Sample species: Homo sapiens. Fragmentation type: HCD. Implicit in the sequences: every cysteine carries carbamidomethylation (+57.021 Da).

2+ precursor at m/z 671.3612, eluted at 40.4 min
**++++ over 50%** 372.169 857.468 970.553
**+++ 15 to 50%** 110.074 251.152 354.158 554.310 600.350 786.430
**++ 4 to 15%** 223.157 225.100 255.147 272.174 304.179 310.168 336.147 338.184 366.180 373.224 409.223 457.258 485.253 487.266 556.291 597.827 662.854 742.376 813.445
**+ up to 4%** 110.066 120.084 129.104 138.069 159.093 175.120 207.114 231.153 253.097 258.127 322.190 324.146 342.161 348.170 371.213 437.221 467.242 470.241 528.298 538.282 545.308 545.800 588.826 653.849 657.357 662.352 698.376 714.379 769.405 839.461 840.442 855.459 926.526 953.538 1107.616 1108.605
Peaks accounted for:
857.47: y7
372.17: b3
970.55: y8
786.43: y6
554.31: y9++
354.16: b3-H2O
110.07: H immonium
600.35: y5
251.15: internal HL
487.27: y4
485.25: b4
223.16: internal HL-CO
556.29: b5
457.26: a4
225.10: internal SH
272.17: y2
597.83: y10++
338.18: internal SHL
255.15: y2-NH3
742.38: b6
662.85: prec-NH3++
409.22: internal SHLA
373.22: y3
528.30: a5
120.08: F immonium
1107.62: y9
322.19: internal HLA
840.44: y7-NH3
545.31: y9-H2O++
159.09: W immonium
662.35: prec-H2O++
545.80: y9-NH3++
175.12: y1
470.24: y4-NH3
538.28: b5-H2O
467.24: b4-H2O
207.11: a2
769.41: y6-NH3
855.46: b7
258.13: internal AW
588.83: y10-H2O++
839.46: y7-H2O
714.38: a6
371.21: internal LAW
Matches:
1) FSHLAWINTPR	firm
Mods: none
Calculated mass: 1340.6990 Da
Mass error: +6.6 ppm
Backbone bonds with an ion: 10 of 10
Protein match: Thioredoxin-dependent peroxide reductase, mitochondrial (PRDX3, P30048)
Position in protein: 138-148
Organism: Homo sapiens
Measured neutral mass: 1340.708 Da
Order not fixed by the main ion series: none